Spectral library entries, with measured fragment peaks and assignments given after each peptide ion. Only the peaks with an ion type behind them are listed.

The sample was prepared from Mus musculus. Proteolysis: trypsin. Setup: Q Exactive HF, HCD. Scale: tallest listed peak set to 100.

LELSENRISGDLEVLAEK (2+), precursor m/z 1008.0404
[129.103, 50] = y1-H2O
[130.087, 34] = y1-NH3
[147.113, 71] = y1
[215.139, 18] = a2
[243.134, 35] = b2
[258.146, 43] = y2-H2O
[276.156, 64] = y2
[347.193, 100] = y3
[460.277, 84] = y4
[559.350, 34] = y5
[607.805, 19] = b11^2
[608.310, 20] = b11^2 isotope
[664.348, 25] = b12^2
[722.395, 23] = y13^2
[728.870, 95] = b13^2
[778.403, 47] = b14^2
[801.479, 36] = y7
[834.941, 12] = b15^2
[842.436, 18] = b7
[886.978, 46] = y16^2
[955.510, 24] = b8
[999.033, 36] = precursor-H2O^2
[999.526, 58] = precursor-NH3^2
[1042.547, 16] = b9
[1060.549, 16] = y10
[1214.605, 71] = b11
[1327.680, 19] = b12
[1456.729, 83] = b13
[1555.807, 69] = b14
[1640.878, 12] = a15
[1668.897, 43] = b15
[1739.920, 43] = b16
[1868.942, 24] = b17
Match confidence: 99%

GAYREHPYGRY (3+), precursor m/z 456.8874
[101.072, 20] = a2
[102.055, 4] = imm(E)
[110.072, 52] = imm(H)
[129.066, 13] = b2
[136.076, 37] = imm(Y)
[321.156, 3] = y2-NH3
[328.164, 100] = y5^2
[357.670, 18] = b6^2
[395.204, 40] = y3
[448.230, 10] = b4
[539.266, 5] = y8^2
[558.268, 82] = y4
[577.275, 17] = b5
[612.280, 4] = y9-NH3^2
[620.798, 14] = y9^2
[655.322, 77] = y5
[686.341, 35] = a6
[714.332, 66] = b6
Match confidence: 99%

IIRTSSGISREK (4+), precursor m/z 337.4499
[102.055, 3] = imm(E)
[129.102, 17] = y1-H2O
[130.087, 14] = y1-NH3
[147.113, 16] = y1
[199.180, 9] = a2
[260.147, 4] = y4^2
[270.193, 4] = int IR
[316.690, 7] = y5^2
[345.205, 14] = y6^2
[374.209, 18] = y10^3
[388.718, 4] = y7^2
[411.902, 72] = y11^3
[414.245, 3] = y3-H2O
[432.230, 2] = y8^2
[501.276, 14] = y4-H2O
[502.266, 13] = y4-NH3
[519.289, 100] = y4
[560.811, 3] = y10^2
[632.375, 9] = y5
[689.391, 14] = y6
[776.438, 3] = y7
Match confidence: 99%

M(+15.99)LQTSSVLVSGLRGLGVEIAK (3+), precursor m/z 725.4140
[101.071, 25] = imm(Q)
[102.056, 5] = imm(E)
[129.102, 18] = y1-H2O
[130.086, 12] = y1-NH3
[147.113, 25] = y1
[197.129, 8] = b2-CH4SO
[200.139, 5] = y2-H2O
[201.124, 4] = y2-NH3
[218.150, 22] = y2
[230.113, 5] = int QT
[233.132, 100] = a2
[261.127, 28] = b2
[325.187, 16] = b3-CH4SO
[331.234, 11] = y3
[389.185, 29] = b3
[460.279, 7] = y4
[490.236, 4] = b4
[600.362, 13] = y12^2
[616.365, 5] = y6
[649.893, 14] = y13^2
[704.080, 12] = precursor-CH4SO^3
[706.437, 19] = y14^2
[706.937, 21] = y14^2 isotope
[719.401, 4] = precursor-H2O^3
[719.741, 7] = precursor-NH3^3
[755.974, 13] = y15^2
[799.488, 22] = y16^2
[843.002, 42] = y17^2
[893.527, 72] = y18^2
[948.557, 12] = y19-H2O^2
[949.049, 32] = y19-NH3^2
[957.558, 50] = y19^2
[1014.102, 5] = y20^2
[1014.596, 9] = y20^2 isotope
[1112.685, 6] = y11
[1199.712, 15] = y12
[1298.778, 10] = y13
[1411.859, 7] = y14
Match confidence: 99%